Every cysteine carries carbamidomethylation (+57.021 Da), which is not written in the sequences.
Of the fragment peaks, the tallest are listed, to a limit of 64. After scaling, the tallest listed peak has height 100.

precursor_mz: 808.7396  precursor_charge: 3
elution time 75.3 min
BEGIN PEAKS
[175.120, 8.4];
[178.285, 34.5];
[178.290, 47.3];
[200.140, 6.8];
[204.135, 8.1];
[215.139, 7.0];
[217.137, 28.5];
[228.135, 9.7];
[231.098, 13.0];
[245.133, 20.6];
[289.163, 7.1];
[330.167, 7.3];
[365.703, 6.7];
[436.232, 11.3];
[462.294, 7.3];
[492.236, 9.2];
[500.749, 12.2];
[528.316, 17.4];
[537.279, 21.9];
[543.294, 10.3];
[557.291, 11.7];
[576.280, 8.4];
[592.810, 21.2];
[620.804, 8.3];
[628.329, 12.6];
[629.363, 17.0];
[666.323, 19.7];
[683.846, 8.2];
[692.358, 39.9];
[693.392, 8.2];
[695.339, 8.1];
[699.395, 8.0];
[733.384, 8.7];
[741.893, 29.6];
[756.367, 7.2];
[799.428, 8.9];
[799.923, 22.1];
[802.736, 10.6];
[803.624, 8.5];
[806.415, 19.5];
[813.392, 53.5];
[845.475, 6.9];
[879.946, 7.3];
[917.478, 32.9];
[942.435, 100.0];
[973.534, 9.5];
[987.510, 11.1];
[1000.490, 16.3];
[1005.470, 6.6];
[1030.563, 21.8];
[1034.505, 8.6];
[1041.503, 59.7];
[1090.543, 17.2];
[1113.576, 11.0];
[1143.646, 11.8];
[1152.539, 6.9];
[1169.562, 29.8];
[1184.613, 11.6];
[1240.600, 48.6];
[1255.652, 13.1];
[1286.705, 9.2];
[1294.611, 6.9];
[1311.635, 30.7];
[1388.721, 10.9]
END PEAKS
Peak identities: y1 +R 175.120, y2 +N 289.163, y3 +F 436.232, y4 +T 537.279, y5 +E 666.323, y6 +F 813.392, y7 +E 942.435, y8 +V 1041.503, y9 +Q 1169.562, y10 +A 1240.600, y10^2 620.804, y11 +A 1311.635, y19^2 1090.543, b2 +ML 245.133, b9 1000.490, b9^2 500.749, b10 +L 1113.576, b10^2 557.291, b11 +A 1184.613, b11^2 592.810, b12 +A 1255.652, b12^2 628.329, b13^2 +Q 692.358, b14^2 +V 741.893, b15^2 +E 806.415, b16^2 +F 879.946, y9-NH3 1152.539, y9-H2O^2 576.280, y11-NH3 1294.611, b9-NH3^2 492.236, b13-NH3^2 683.846, b14-NH3^2 733.384, a2 217.137, precursor-H2O^3 802.736, internal NL-CO 200.140, internal NL 228.135, internal ET 231.098
Likeliest peptide: MLLDKNGNNLAAQVEFETFNR
Conf.: 0.99
Elemental formula: C105H166N30O34S
Precursor mass error: +2.7 ppm
Cleavages seen: 13 of 20
Observed mass: 2423.197 Da

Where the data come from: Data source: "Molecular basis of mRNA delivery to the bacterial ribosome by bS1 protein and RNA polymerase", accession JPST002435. The sample was prepared from Escherichia coli. Conditions of this sample: fraction: peptide SEC fraction 9. Enzyme used for proteolysis: trypsin. Instrument used: Orbitrap Fusion Lumos. Fragmentation used: HCD.